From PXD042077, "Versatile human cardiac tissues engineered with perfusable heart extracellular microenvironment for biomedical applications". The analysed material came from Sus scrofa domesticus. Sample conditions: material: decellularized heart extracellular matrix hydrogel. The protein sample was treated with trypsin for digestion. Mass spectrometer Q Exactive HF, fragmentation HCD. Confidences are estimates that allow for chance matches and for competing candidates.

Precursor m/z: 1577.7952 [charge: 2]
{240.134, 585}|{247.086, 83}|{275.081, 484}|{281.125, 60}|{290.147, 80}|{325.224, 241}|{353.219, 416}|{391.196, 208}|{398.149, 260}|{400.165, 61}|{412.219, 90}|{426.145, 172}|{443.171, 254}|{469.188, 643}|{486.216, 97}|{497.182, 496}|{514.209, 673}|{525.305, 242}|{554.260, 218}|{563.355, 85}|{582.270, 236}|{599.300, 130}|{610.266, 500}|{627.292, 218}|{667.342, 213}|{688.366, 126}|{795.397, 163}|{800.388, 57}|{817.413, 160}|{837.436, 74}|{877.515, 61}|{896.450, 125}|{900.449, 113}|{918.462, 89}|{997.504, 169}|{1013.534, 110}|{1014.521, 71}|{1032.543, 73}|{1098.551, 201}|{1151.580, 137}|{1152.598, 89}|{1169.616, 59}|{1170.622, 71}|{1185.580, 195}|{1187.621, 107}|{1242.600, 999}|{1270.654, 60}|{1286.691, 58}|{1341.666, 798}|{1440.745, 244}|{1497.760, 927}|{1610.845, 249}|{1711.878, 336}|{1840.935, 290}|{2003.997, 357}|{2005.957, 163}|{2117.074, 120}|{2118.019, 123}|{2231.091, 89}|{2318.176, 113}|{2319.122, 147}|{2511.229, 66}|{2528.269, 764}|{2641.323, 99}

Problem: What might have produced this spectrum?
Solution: [Carbamidomethyl]-GC[Carbamidomethyl]PAALPLSNLYETLGVVGSTTTQLYTDR
Posterior probability: 0.85
Close rivals: none

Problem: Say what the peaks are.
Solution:
- internal PAA, 240.134
- a2, 247.086
- b2, 275.081
- y2, 290.147
- internal PAAL, 353.219
- y3, 391.196
- internal C[Carbamidomethyl]PAA, 400.165
- internal PLSN, 412.219
- b4, 443.171
- a5, 486.216
- b5, 514.209
- internal PLSNL, 525.305
- y4, 554.260
- internal PAALPL, 563.355
- a6, 599.300
- b6, 627.292
- y5, 667.342
- internal PLSNLY, 688.366
- y6, 795.397
- b8, 837.436
- y7, 896.450
- y8, 997.504
- y9, 1098.551
- b11, 1151.580
- y10, 1185.580
- y11, 1242.600
- y12, 1341.666
- y13, 1440.745
- y14, 1497.760
- y15, 1610.845
- y16, 1711.878
- y17, 1840.935
- y18, 2003.997
- y19, 2117.074
- y21, 2318.176
- y23, 2528.269

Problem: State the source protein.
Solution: Transforming growth factor-beta-induced protein ig-h3 (A0A480YJ30), residues 104 to 132 (shared; other genes: 10).

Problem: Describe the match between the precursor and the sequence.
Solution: The calculated m/z is 1577.7899, so the error is +3.4 ppm.

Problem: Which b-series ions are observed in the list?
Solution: b2, b4, b5, b6, b8 and b11.

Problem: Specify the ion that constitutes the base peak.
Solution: At m/z 1242.600 the ion is y11, which denotes the last 11 residues (GSTTTQLYTDR), charge 1+.